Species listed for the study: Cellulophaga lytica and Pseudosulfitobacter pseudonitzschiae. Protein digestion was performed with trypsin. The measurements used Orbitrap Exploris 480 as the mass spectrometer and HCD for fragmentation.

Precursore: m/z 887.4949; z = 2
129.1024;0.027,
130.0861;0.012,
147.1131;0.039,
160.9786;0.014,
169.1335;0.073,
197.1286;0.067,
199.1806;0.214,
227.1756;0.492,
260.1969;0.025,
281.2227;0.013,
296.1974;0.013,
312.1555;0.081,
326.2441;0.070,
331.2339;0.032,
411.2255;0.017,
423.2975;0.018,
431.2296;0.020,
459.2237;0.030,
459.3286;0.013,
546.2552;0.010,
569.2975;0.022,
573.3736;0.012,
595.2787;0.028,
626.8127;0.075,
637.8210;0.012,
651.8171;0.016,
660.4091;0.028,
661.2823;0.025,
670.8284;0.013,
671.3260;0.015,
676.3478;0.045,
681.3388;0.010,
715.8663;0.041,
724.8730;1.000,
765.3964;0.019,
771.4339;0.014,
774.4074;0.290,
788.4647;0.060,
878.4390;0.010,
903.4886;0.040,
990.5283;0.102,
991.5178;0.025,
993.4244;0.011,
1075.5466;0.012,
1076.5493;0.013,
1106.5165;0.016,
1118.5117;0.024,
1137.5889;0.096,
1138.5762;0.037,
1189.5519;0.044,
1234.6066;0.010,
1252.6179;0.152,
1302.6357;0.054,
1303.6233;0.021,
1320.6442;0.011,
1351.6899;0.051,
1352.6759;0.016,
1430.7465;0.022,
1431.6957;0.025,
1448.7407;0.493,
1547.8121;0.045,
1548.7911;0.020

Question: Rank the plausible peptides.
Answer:
#1 IIVPVDFSDQSNKALK (0.99)

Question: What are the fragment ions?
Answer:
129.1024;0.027 y(1)-18,
130.0861;0.012 y(1)-17,
147.1131;0.039 y(1),
160.9786;0.014 unknown,
169.1335;0.073 internal-VP-28,
197.1286;0.067 internal-VP,
199.1806;0.214 a(2),
227.1756;0.492 b(2),
260.1969;0.025 y(2),
281.2227;0.013 unknown,
296.1974;0.013 internal-VPV,
312.1555;0.081 internal-PVD,
326.2441;0.070 b(3),
331.2339;0.032 y(3),
411.2255;0.017 internal-VPVD,
423.2975;0.018 b(4),
431.2296;0.020 unknown,
459.2237;0.030 internal-PVDF,
459.3286;0.013 y(4),
546.2552;0.010 internal-PVDFS,
569.2975;0.022 y(10)^2,
573.3736;0.012 y(5),
595.2787;0.028 unknown,
626.8127;0.075 y(11)^2,
637.8210;0.012 unknown,
651.8171;0.016 unknown,
660.4091;0.028 y(6),
661.2823;0.025 internal-PVDFSD,
670.8284;0.013 unknown,
671.3260;0.015 unknown,
676.3478;0.045 y(12)^2,
681.3388;0.010 unknown,
715.8663;0.041 y(13)-18^2,
724.8730;1.000 y(13)^2,
765.3964;0.019 y(14)-18^2,
771.4339;0.014 y(7)-17,
774.4074;0.290 y(14)^2,
788.4647;0.060 y(7),
878.4390;0.010 unknown,
903.4886;0.040 y(8),
990.5283;0.102 y(9),
991.5178;0.025 unknown,
993.4244;0.011 unknown,
1075.5466;0.012 unknown,
1076.5493;0.013 unknown,
1106.5165;0.016 unknown,
1118.5117;0.024 unknown,
1137.5889;0.096 y(10),
1138.5762;0.037 unknown,
1189.5519;0.044 unknown,
1234.6066;0.010 y(11)-18,
1252.6179;0.152 y(11),
1302.6357;0.054 unknown,
1303.6233;0.021 unknown,
1320.6442;0.011 unknown,
1351.6899;0.051 y(12),
1352.6759;0.016 unknown,
1430.7465;0.022 unknown,
1431.6957;0.025 unknown,
1448.7407;0.493 y(13),
1547.8121;0.045 y(14),
1548.7911;0.020 unknown